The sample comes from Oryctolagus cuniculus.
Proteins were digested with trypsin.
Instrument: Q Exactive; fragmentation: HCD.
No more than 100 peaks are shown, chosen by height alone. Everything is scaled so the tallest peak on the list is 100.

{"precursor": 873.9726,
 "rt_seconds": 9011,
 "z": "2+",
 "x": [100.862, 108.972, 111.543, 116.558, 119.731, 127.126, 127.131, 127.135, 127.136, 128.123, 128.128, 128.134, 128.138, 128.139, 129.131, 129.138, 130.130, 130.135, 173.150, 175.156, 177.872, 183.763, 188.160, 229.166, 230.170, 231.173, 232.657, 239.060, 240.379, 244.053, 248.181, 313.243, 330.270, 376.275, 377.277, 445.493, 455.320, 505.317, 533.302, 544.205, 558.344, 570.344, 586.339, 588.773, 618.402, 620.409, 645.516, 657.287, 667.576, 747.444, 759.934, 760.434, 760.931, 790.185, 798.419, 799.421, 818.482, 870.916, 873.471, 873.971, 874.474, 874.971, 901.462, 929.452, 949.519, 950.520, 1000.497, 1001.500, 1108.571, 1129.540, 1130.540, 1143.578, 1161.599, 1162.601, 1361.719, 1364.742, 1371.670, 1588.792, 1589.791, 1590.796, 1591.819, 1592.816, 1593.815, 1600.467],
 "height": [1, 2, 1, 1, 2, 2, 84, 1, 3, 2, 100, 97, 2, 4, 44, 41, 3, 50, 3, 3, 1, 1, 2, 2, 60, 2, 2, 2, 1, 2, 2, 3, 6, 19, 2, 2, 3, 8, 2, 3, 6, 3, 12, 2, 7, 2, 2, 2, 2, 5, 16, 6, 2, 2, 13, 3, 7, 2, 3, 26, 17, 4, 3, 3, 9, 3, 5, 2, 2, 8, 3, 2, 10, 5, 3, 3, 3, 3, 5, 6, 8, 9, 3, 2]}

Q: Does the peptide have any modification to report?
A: Yes, the peptide is modified: acetylation on the N-terminus, a TMT 6/10/11-plex tag on K3 and a TMT 6/10/11-plex tag on K11.

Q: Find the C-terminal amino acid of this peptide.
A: K, lysine.

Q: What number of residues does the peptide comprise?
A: Number of residues: 11.

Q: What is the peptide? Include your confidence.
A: (ac)-ADK(tmt)PDMAEIEK(tmt)
Certainty: 0.99
Runners-up: none close

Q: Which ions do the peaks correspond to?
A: 127.126 (reporter), 127.131 (reporter), 127.135 (reporter), 127.136 (reporter), 128.123 (reporter), 128.128 (reporter), 128.134 (reporter), 128.138 (reporter), 128.139 (reporter), 129.131 (reporter), 129.138 (reporter), 130.130 (reporter), 130.135 (reporter), 230.170 (whole tag), 231.173 (whole tag iso1), 376.275 (y1), 377.277 (y1 iso1), 455.320 (internal K(tmt)P), 505.317 (y2), 544.205 (internal PDMAE), 558.344 (a3), 570.344 (internal DK(tmt)P), 586.339 (b3), 618.402 (y3), 657.287 (internal PDMAEI), 747.444 (y4), 759.934 (y9++), 760.434 (y9++ iso1), 760.931 (y9++ iso2), 798.419 (b5), 799.421 (b5 iso1), 818.482 (y5), 873.971 (precursor++), 874.474 (precursor++ iso1), 874.971 (precursor++ iso2), 901.462 (a6), 929.452 (b6), 949.519 (y6), 950.520 (y6 iso1), 1000.497 (b7), 1001.500 (b7 iso1), 1129.540 (b8), 1130.540 (b8 iso1), 1161.599 (y8), 1162.601 (y8 iso1), 1371.670 (b10)

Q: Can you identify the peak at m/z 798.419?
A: At m/z 798.419 the ion is b5, which denotes the first 5 residues (ADKPD), charge 1+.

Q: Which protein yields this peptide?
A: Thymosin beta-4 (TMSB4, P34032), residues 2 to 12.

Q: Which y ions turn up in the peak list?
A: y1, y2, y3, y4, y5, y6, y8 and y9.